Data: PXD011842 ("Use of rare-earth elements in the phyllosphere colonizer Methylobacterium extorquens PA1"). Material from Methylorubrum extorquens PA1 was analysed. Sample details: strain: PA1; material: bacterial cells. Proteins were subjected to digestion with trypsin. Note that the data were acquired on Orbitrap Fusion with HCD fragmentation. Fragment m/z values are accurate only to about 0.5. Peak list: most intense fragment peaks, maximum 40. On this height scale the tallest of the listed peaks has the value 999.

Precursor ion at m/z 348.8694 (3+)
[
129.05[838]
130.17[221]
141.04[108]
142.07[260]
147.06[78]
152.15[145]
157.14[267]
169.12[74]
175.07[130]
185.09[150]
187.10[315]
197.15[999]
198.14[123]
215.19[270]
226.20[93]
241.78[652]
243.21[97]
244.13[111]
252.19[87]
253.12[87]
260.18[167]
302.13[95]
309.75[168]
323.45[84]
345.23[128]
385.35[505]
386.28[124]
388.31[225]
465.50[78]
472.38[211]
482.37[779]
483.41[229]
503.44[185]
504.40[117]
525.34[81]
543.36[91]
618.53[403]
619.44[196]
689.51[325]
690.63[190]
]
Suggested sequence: EILADDKLK
Estimated confidence: high, 99%
PTMs: none
Chemical formula: C46H81N11O16
Monoisotopic mass: 1043.5863 Da
Precursor error: +0.1 ppm
Share of listed intensity explained: 26%
Taxon: Methylorubrum extorquens
Stretches of unproven order: E1-L3
Fragment annotation: y1 = 147.06, a2 = 215.19, y4++ = 252.19, y2 = 260.18, y5++ = 309.75, y6++ = 345.23, y3 = 388.31, y4 = 503.44, y5 = 618.53, y5 isotope = 619.44, y6 = 689.51, y6 isotope = 690.63